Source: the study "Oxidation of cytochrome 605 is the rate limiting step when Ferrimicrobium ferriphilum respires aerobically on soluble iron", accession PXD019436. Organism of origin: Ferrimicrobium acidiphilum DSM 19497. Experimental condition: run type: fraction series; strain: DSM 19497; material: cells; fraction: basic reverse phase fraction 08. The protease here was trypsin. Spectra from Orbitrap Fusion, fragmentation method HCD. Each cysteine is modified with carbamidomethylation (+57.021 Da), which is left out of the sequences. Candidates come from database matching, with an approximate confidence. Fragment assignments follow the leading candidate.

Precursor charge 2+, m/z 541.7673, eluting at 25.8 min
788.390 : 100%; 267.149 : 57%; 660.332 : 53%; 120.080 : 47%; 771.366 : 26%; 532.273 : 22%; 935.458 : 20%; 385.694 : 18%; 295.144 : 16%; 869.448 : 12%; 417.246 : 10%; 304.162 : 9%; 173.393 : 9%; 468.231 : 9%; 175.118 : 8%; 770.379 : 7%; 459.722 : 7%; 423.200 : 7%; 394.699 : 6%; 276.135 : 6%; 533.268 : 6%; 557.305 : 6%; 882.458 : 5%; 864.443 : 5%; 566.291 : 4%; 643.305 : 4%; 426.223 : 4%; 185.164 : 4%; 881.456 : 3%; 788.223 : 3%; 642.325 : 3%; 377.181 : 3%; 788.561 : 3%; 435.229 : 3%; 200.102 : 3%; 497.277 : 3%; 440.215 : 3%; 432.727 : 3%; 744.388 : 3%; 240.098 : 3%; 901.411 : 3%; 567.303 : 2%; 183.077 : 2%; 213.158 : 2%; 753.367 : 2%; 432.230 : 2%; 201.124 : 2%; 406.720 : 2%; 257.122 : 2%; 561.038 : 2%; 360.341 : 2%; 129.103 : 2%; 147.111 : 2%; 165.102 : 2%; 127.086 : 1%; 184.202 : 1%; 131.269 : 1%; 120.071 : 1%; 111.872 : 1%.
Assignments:
175.118,y1 +R
304.162,y2 +E
417.246,y3 +I
532.273,y4 +D
660.332,y5 +Q
788.390,y6 +Q
394.699,y6++
935.458,y7 +F
468.231,y7++
295.144,b2 +FF
423.200,b3 +Q
642.325,y5-H2O
643.305,y5-NH3
770.379,y6-H2O
771.366,y6-NH3
385.694,y6-H2O++
459.722,y7-NH3++
267.149,a2
257.122,internal QQ
276.135,internal FQ
120.080,Imm-F
Peptide candidates:
* FFQQDIER: near certain, 99%
Mods: none | Calculated mass: 1081.5193 Da | Precursor mass error: +0.7 ppm | Cleavages seen: 7 of 7 | Protein: MerR family regulatory protein (FEAC_03430, A0A0D8FXU3) | Location: 38-45 | Order not fixed by the main ion series: none